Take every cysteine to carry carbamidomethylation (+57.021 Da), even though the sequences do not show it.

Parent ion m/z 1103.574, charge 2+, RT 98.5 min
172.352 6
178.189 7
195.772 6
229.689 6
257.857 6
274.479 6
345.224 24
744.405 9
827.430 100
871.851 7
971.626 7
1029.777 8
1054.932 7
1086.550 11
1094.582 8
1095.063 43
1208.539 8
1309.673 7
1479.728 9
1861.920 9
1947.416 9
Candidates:
  QVLPDPEVLEAVGDRQDGLR: toss-up
Measured neutral mass: 2205.133 Da
Ions assigned: [(827.430, "y15^2"), (1095.063, "precursor-NH3^2"), (345.224, "y3"), (1086.550, "y10"), (1861.920, "b17"), (744.405, "y6"), (1094.582, "precursor-H2O^2")]

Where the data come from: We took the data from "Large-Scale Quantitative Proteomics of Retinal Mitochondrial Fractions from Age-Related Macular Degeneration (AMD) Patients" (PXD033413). Organism: Homo sapiens. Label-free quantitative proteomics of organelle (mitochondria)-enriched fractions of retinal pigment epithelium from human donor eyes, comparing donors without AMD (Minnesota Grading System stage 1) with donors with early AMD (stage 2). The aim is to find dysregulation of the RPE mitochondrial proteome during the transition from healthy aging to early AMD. Sample conditions: material: retinal pigment epithelium, organelle-enriched fraction; clinical group: no AMD (Minnesota Grading System stage 1). Enzymatic digestion was performed using trypsin. Acquisition was done on Orbitrap Fusion Lumos.